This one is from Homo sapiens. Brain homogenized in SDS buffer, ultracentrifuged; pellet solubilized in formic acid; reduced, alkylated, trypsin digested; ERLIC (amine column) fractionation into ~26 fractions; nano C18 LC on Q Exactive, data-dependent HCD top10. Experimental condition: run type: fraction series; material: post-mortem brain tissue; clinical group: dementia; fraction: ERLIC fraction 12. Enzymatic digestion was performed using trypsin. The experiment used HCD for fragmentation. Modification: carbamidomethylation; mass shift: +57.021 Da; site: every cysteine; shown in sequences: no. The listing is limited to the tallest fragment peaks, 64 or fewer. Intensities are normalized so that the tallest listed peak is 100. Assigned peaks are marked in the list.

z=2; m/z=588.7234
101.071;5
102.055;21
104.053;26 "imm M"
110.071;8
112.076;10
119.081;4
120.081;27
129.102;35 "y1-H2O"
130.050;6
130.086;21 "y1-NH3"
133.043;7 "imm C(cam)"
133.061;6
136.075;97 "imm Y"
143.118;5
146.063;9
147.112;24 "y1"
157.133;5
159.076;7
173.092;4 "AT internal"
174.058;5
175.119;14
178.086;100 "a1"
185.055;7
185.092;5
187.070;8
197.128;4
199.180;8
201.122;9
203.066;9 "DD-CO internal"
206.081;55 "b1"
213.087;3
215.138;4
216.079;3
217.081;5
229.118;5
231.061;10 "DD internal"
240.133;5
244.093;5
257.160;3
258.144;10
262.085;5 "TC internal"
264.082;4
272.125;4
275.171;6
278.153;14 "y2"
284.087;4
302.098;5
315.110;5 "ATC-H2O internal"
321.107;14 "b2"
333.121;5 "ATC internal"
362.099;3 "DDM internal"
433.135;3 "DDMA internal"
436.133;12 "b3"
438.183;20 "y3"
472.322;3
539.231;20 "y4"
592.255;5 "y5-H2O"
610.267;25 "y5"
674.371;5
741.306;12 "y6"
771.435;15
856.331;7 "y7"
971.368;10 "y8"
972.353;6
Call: (ac)-YDDMATCMK (0.99)
Formula: C47H73N11O18S3
Calculated monoisotopic mass: 1175.4297 Da
Cleavages seen: 8 of 8
Protein match: 14-3-3 protein theta (YWHAQ, P27348)
Residues: 19-27
Neutral mass: 1175.432 Da
Order taken from the database: none